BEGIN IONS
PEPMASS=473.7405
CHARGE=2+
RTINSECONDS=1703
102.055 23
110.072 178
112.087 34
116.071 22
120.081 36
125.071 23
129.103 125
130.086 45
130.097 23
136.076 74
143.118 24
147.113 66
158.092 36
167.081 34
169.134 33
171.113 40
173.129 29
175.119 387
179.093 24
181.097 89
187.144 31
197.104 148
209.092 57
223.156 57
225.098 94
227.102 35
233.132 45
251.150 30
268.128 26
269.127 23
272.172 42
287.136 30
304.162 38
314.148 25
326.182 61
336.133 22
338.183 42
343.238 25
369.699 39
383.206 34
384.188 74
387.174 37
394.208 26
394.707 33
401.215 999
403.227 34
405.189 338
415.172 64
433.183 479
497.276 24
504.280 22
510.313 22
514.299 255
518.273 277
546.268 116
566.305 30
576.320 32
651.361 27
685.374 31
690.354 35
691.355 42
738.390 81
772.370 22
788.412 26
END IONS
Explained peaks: y1 +R = 175.119 | y2 +E = 304.162 | y3 +P = 401.215 | y4 +I = 514.299 | y5 +H = 651.361 | y5++ = 326.182 | y6 +S = 738.390 | y6++ = 369.699 | b2 +[-17.0265]-QP = 209.092 | b4 +SH = 433.183 | b5 +I = 546.268 | b7 +PE = 772.370 | y1-NH3 = 158.092 | y2-NH3 = 287.136 | y3-H2O = 383.206 | y3-NH3 = 384.188 | y4-NH3 = 497.276 | b4-H2O = 415.172 | a2 = 181.097 | a3 = 268.128 | a4 = 405.189 | a5 = 518.273 | internal SH-CO = 197.104 | internal HI-CO = 223.156 | internal SH = 225.098 | internal PE = 227.102 | internal HI = 251.150 | internal SHI = 338.183 | imm E = 102.055 | imm H = 110.072 | imm R-NH3 = 112.087
Proposed sequence: [-17.0265]-QPSHIPER
Match confidence: confident
Other possibilities: none
Modified residues: cyclisation to pyroglutamate on the N-terminus; Chemical formula: C41H63N13O13; Precursor mass error: -0.4 ppm; Share of listed intensity explained: 78%; Cleavages seen: 6 of 7; Protein match: GH17623p (CG3364, Q7K332); Taxon: Drosophila melanogaster; Stretches of unproven order: Q1-P2

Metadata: The sample was taken from Drosophila melanogaster. The peptides come from proteins digested with trypsin. Tandem mass spectra were obtained on Q Exactive by means of HCD fragmentation.